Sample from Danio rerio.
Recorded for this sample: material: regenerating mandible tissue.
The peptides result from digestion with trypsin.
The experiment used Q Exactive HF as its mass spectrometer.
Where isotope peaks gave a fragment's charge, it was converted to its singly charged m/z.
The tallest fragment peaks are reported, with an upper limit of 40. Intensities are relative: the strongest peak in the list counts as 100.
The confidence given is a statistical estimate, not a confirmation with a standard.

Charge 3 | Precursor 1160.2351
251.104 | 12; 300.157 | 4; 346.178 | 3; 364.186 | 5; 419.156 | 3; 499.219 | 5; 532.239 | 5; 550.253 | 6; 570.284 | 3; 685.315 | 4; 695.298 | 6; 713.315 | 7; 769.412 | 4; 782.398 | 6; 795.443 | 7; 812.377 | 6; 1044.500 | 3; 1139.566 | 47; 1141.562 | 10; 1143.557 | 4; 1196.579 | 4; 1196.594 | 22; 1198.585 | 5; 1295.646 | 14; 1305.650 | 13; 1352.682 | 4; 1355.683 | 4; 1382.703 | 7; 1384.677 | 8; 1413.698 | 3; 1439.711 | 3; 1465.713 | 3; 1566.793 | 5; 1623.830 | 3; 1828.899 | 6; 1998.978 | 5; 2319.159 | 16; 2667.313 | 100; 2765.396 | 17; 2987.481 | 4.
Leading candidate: SYIEGYVPSQAD[Carbamidomethyl]IAVFDALSGVPSADLC[Carbamidomethyl]HALR
Est. probability: 35%
Precursor neutral mass: 3477.683 Da
Peak assignments: 769.412 = y6, 1139.566 = y10, 570.284 = y10²⁺, 1295.646 = y12, 1382.703 = y13, 1566.793 = y15, 1828.899 = y17, 1998.978 = y19, 2667.313 = y25, 251.104 = b2, 364.186 = b3, 550.253 = b5, 713.315 = b6, 812.377 = b7, 346.178 = b3-H2O, 532.239 = b5-H2O, 695.298 = b6-H2O, 685.315 = a6, 300.157 = internal IEG